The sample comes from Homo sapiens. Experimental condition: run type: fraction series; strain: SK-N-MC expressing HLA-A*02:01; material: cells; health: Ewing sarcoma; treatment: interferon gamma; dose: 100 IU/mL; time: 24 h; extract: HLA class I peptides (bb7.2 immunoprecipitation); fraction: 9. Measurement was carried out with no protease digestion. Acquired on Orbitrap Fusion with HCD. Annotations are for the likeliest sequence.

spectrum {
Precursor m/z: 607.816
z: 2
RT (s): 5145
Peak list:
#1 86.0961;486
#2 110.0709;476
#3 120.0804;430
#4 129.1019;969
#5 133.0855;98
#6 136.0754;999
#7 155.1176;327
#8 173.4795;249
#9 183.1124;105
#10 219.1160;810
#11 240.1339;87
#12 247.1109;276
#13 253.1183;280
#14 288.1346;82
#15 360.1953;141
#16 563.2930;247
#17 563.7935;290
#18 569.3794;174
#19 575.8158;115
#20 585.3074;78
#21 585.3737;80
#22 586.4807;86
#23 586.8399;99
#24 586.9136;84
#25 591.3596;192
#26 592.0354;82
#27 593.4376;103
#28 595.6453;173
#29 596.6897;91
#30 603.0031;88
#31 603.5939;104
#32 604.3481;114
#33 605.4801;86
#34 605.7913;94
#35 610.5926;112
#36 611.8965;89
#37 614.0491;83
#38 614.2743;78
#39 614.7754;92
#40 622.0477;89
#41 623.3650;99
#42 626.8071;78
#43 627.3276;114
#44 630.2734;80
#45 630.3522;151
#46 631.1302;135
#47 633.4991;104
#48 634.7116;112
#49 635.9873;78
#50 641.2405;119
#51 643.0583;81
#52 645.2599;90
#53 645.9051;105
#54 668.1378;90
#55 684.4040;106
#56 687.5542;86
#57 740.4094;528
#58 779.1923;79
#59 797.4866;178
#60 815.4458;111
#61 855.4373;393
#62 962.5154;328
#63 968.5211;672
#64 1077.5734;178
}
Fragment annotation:
| m/z | ion |
|---|---|
| 136.0754 | immonium Y |
| 219.1160 | a2 |
| 968.5211 | y8 |
| 740.4094 | y6 |
| 86.0961 | immonium L/I |
| 120.0804 | immonium F |
| 855.4373 | y7 |
| 962.5154 | b8 |
| 563.7935 | b9++ isotope |
| 253.1183 | y2 |
| 247.1109 | b2 |
| 563.2930 | b9++ |
| 360.1953 | b3 |
| 575.8158 | precursor-CH4SO++ |
| 627.3276 | y5 |
| 815.4458 | b7 |
| 183.1124 | b2-CH4SO |
Proposed peptides:
  M[Oxidation]VLDLRAFYA: 99%
Chemical formula: C56H87N13O15S; Calculated monoisotopic mass: 1213.6165 Da; Cleavages seen: 7 of 9; Protein: Proteasome activator complex subunit 2 (PSME2, Q9UL46); Organism: Homo sapiens